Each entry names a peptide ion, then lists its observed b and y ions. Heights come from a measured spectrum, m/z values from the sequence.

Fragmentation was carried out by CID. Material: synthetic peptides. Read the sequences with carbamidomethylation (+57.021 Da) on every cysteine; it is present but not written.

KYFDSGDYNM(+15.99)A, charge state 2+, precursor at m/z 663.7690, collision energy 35
- 237.090 [4] y2
- 292.166 [3] b2
- 351.133 [6] y3
- 439.234 [7] b3
- 514.197 [8] y4
- 545.727 [6] b9^2+
- 554.261 [12] b4
- 619.245 [100] b10^2+
- 629.224 [3] y5
- 641.293 [10] b5
- 686.245 [5] y6
- 698.314 [3] b6
- 773.277 [9] y7
- 813.341 [11] b7
- 888.304 [8] y8
- 976.405 [12] b8
- 1035.372 [3] y9
- 1090.448 [13] b9

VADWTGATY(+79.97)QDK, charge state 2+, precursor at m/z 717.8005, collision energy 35
- 262.140 [8] y2
- 286.140 [8] b3
- 390.198 [4] y3
- 403.160 [2] y6^2+
- 472.219 [15] b4
- 482.195 [9] y8^2+
- 573.267 [20] b5
- 575.234 [13] y9^2+
- 630.288 [7] b6
- 633.228 [43] y4
- 668.266 [13] y11^2+
- 701.325 [23] b7
- 734.276 [32] y5
- 802.373 [5] b8
- 805.313 [18] y6
- 862.334 [100] y7
- 963.382 [86] y8
- 1045.403 [4] b9
- 1149.461 [15] y9
- 1173.461 [3] b10
- 1264.488 [12] y10
- 1288.488 [6] b11
- 1335.525 [1] y11

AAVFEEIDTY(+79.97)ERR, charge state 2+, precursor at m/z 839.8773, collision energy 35
- 242.150 [2] b3
- 331.220 [6] y2
- 389.218 [3] b4
- 460.263 [3] y3
- 516.729 [7] y7^2+
- 518.261 [4] b5
- 581.250 [9] y8^2+
- 645.772 [6] y9^2+
- 647.304 [12] b6
- 703.292 [11] y4
- 719.306 [23] y10^2+
- 752.821 [3] b12^2+
- 760.388 [9] b7
- 768.840 [19] y11^2+
- 804.340 [100] y5
- 875.415 [12] b8
- 919.367 [30] y6
- 976.462 [3] b9
- 1032.451 [24] y7
- 1161.494 [10] y8
- 1219.492 [1] b10
- 1290.536 [5] y9
- 1348.534 [3] b11
- 1437.605 [2] y10
- 1504.636 [5] b12

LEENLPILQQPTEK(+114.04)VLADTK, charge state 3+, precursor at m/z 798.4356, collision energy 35
- 243.134 [3] b2
- 248.160 [2] y2
- 363.187 [2] y3
- 372.177 [3] b3
- 434.225 [2] y4
- 486.219 [5] b4
- 547.309 [2] y5
- 599.304 [24] b5
- 608.333 [9] y10^2+
- 646.377 [2] y6
- 672.362 [3] y11^2+
- 736.391 [3] y12^2+
- 809.440 [1] b7
- 849.475 [2] y14^2+
- 888.515 [2] y7
- 898.002 [100] y15^2+
- 922.524 [2] b8
- 954.544 [8] y16^2+
- 1011.565 [18] y17^2+
- 1017.557 [1] y8
- 1050.583 [1] b9
- 1073.573 [2] b18^2+
- 1076.086 [17] y18^2+
- 1140.608 [3] y19^2+
- 1178.642 [1] b10
- 1215.658 [7] y10
- 1343.717 [1] y11

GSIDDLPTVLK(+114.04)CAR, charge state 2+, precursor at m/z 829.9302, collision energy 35
- 373.172 [2] b4
- 406.187 [7] y3
- 488.199 [3] b5
- 529.792 [8] y8^2+
- 586.334 [5] y9^2+
- 601.283 [8] b6
- 643.848 [2] y10^2+
- 648.325 [14] y4
- 701.361 [3] y11^2+
- 757.903 [2] y12^2+
- 761.409 [24] y5
- 801.419 [2] y13^2+
- 860.477 [5] y6
- 898.452 [4] b9
- 961.525 [4] y7
- 1011.536 [2] b10
- 1058.578 [100] y8
- 1171.662 [6] y9
- 1253.674 [4] b11
- 1286.688 [2] y10
- 1401.715 [1] y11
- 1484.741 [1] b13

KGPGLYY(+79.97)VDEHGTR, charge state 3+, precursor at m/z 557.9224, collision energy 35
- 175.119 [11] y1
- 186.124 [3] b2
- 227.145 [6] b5^2+
- 235.627 [16] y4^2+
- 276.167 [7] y2
- 300.148 [29] y5^2+
- 308.676 [1] b6^2+
- 333.188 [36] y3
- 340.198 [3] b4
- 357.662 [10] y6^2+
- 407.196 [7] y7^2+
- 430.191 [6] b7^2+
- 453.282 [10] b5
- 470.247 [28] y4
- 479.725 [4] b8^2+
- 528.711 [13] y8^2+
- 537.239 [8] b9^2+
- 599.290 [14] y5
- 601.760 [2] b10^2+
- 610.243 [13] y9^2+
- 616.345 [8] b6
- 666.785 [13] y10^2+
- 670.290 [18] b11^2+
- 695.295 [22] y11^2+
- 698.800 [4] b12^2+
- 714.317 [25] y6
- 743.822 [28] y12^2+
- 749.324 [1] b13^2+
- 772.332 [100] y13^2+
- 813.385 [6] y7
- 859.375 [9] b7
- 958.443 [8] b8
- 1056.415 [8] y8
- 1073.470 [31] b9
- 1202.513 [4] b10
- 1219.478 [3] y9

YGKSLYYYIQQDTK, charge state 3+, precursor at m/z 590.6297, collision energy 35
- 175.097 [2] b3^2+
- 221.092 [2] b2
- 246.127 [1] y4^2+
- 248.160 [12] y2
- 310.156 [5] y5^2+
- 349.187 [13] b3
- 356.687 [4] b6^2+
- 363.187 [10] y3
- 366.698 [18] y6^2+
- 438.219 [17] b7^2+
- 448.230 [34] y7^2+
- 491.246 [35] y4
- 519.750 [61] b8^2+
- 529.761 [30] y8^2+
- 549.303 [12] b5
- 576.292 [71] b9^2+
- 611.293 [5] y9^2+
- 619.305 [100] y5
- 640.322 [31] b10^2+
- 667.835 [1] y10^2+
- 704.351 [13] b11^2+
- 711.351 [1] y11^2+
- 712.366 [24] b6
- 732.389 [54] y6
- 761.864 [44] b12^2+
- 775.398 [2] y12^2+
- 803.909 [14] y13^2+
- 812.388 [33] b13^2+
- 875.430 [35] b7
- 895.452 [29] y7
- 1038.493 [29] b8
- 1058.515 [2] y8
- 1151.577 [5] b9

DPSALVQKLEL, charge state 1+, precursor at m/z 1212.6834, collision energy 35
- 484.240 [7] b5
- 502.324 [3] y4
- 583.309 [16] b6
- 630.382 [6] y5
- 711.367 [15] b7
- 729.451 [3] y6
- 839.462 [7] b8
- 842.535 [2] y7
- 913.572 [3] y8
- 952.546 [46] b9
- 1000.604 [8] y9
- 1081.589 [52] b10
- 1097.656 [100] y10

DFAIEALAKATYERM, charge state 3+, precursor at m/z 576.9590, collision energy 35
- 263.103 [11] b2
- 299.636 [1] y4^2+
- 334.140 [12] b3
- 350.160 [1] y5^2+
- 385.679 [2] y6^2+
- 435.202 [3] y3
- 447.224 [6] b4
- 449.726 [4] y7^2+
- 480.263 [14] b9^2+
- 485.245 [7] y8^2+
- 515.782 [6] b10^2+
- 541.787 [9] y9^2+
- 566.306 [6] b11^2+
- 598.265 [8] y4
- 641.827 [19] y11^2+
- 647.304 [2] b6
- 647.838 [2] b12^2+
- 698.369 [36] y12^2+
- 699.313 [14] y5
- 712.359 [1] b13^2+
- 733.887 [100] y13^2+
- 760.388 [4] b7
- 770.350 [17] y6
- 790.409 [5] b14^2+
- 831.425 [5] b8
- 898.445 [1] y7
- 1030.557 [1] b10

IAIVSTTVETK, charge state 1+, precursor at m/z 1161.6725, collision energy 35
- 377.203 [3] y3
- 397.281 [6] b4
- 476.271 [22] y4
- 484.313 [13] b5
- 577.319 [45] y5
- 585.361 [5] b6
- 678.367 [40] y6
- 686.408 [13] b7
- 765.399 [100] y7
- 785.477 [17] b8
- 864.467 [40] y8
- 914.519 [26] b9
- 977.551 [40] y9
- 1015.567 [21] b10
- 1048.589 [2] y10

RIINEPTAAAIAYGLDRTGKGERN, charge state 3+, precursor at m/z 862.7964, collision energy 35
- 289.162 [10] y2
- 383.277 [5] b3
- 448.253 [10] b8^2+
- 459.249 [95] y8^2+
- 475.226 [25] y4
- 483.772 [20] b9^2+
- 497.319 [10] b4
- 519.291 [20] b10^2+
- 575.833 [15] b11^2+
- 603.321 [10] y5
- 611.351 [10] b12^2+
- 626.362 [60] b5
- 660.342 [10] y6
- 683.347 [5] y12^2+
- 761.390 [20] y7
- 775.408 [5] y14^2+
- 824.462 [5] b7
- 835.449 [10] b16^2+
- 846.445 [35] y16^2+
- 895.500 [10] b8
- 913.500 [30] b17^2+
- 917.491 [5] y8
- 964.023 [15] b18^2+
- 966.537 [15] b9
- 981.014 [90] y19^2+
- 992.534 [10] b19^2+
- 1037.574 [60] b10
- 1045.535 [15] y20^2+
- 1056.582 [40] b20^2+
- 1102.556 [20] y21^2+
- 1149.614 [100] b22^2+
- 1150.658 [85] b11
- 1159.098 [35] y22^2+
- 1215.640 [35] y23^2+
- 1221.695 [20] b12
- 1384.758 [10] b13
- 1669.891 [70] b16

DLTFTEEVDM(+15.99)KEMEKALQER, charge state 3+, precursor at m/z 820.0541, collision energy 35
- 304.162 [1] y2
- 330.166 [4] b3
- 372.722 [3] y6^2+
- 432.220 [4] y3
- 437.243 [1] y7^2+
- 502.763 [6] y8^2+
- 545.304 [10] y4
- 567.285 [2] y9^2+
- 578.282 [3] b5
- 616.341 [20] y5
- 631.332 [3] y10^2+
- 663.300 [2] b11^2+
- 704.850 [20] y11^2+
- 707.325 [4] b6
- 727.821 [3] b12^2+
- 744.436 [100] y6
- 762.363 [22] y12^2+
- 793.342 [11] b13^2+
- 811.897 [14] y13^2+
- 836.367 [3] b7
- 857.863 [2] b14^2+
- 873.479 [7] y7
- 876.419 [25] y14^2+
- 935.436 [3] b8
- 940.940 [37] y15^2+
- 957.429 [4] b16^2+
- 991.464 [85] y16^2+
- 1004.519 [5] y8
- 1013.971 [2] b17^2+
- 1050.463 [3] b9
- 1064.998 [59] y17^2+
- 1115.522 [51] y18^2+
- 1133.562 [4] y9
- 1142.522 [4] b19^2+
- 1408.692 [2] y11
- 1454.635 [2] b12
- 1714.719 [2] b14